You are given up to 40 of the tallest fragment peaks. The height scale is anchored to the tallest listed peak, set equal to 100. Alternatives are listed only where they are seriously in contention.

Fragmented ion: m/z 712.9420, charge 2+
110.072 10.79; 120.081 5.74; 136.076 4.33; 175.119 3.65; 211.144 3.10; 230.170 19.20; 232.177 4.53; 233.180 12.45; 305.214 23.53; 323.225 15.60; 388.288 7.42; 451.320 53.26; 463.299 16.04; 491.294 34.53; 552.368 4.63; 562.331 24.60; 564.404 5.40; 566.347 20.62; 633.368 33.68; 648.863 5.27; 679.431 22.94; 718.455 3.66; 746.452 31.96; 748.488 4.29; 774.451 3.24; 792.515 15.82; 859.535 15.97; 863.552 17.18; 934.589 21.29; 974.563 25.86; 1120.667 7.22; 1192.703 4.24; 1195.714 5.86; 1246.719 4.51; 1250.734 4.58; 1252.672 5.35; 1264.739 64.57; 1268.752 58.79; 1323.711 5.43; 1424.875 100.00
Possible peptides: {"(tmtpro)-WAALLDK(tmtpro)": "almost certain, 99%"}
PTMs: a TMTpro tag on the N-terminus and a TMTpro tag on K7; Calculated mass: 1423.8684 Da; Matched intensity: 63%; Cleavages seen: 6 of 6; Protein: Dystonin (DST, A0A9F5N2J8); Residues: 3576-3582; Measured neutral mass: 1423.869 Da
What each peak is:
110.072 10.79 [n/a]; 120.081 5.74 [n/a]; 136.076 4.33 [n/a]; 175.119 3.65 [n/a]; 211.144 3.10 [n/a]; 230.170 19.20 [n/a]; 232.177 4.53 [n/a]; 233.180 12.45 [n/a]; 305.214 23.53 [whole tag]; 323.225 15.60 [n/a]; 388.288 7.42 [n/a]; 451.320 53.26 [y1]; 463.299 16.04 [a1]; 491.294 34.53 [b1]; 552.368 4.63 [n/a]; 562.331 24.60 [b2]; 564.404 5.40 [n/a]; 566.347 20.62 [y2]; 633.368 33.68 [b3]; 648.863 5.27 [n/a]; 679.431 22.94 [y3]; 718.455 3.66 [a4]; 746.452 31.96 [b4]; 748.488 4.29 [n/a]; 774.451 3.24 [n/a]; 792.515 15.82 [y4]; 859.535 15.97 [b5]; 863.552 17.18 [y5]; 934.589 21.29 [y6]; 974.563 25.86 [b6]; 1120.667 7.22 [n/a]; 1192.703 4.24 [n/a]; 1195.714 5.86 [n/a]; 1246.719 4.51 [n/a]; 1250.734 4.58 [n/a]; 1252.672 5.35 [n/a]; 1264.739 64.57 [n/a]; 1268.752 58.79 [n/a]; 1323.711 5.43 [n/a]; 1424.875 100.00 [parent]

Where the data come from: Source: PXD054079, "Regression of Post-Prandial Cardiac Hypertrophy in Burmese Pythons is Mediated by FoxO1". The sample material stems from Python bivittatus. The sample: material: heart ventricle tissue; mixed: pooled feeding timepoints (TMT multiplex). The proteins were cleaved with trypsin. Instrument used: Q Exactive HF-X. Where isotope peaks gave a fragment's charge, it was converted to its singly charged m/z.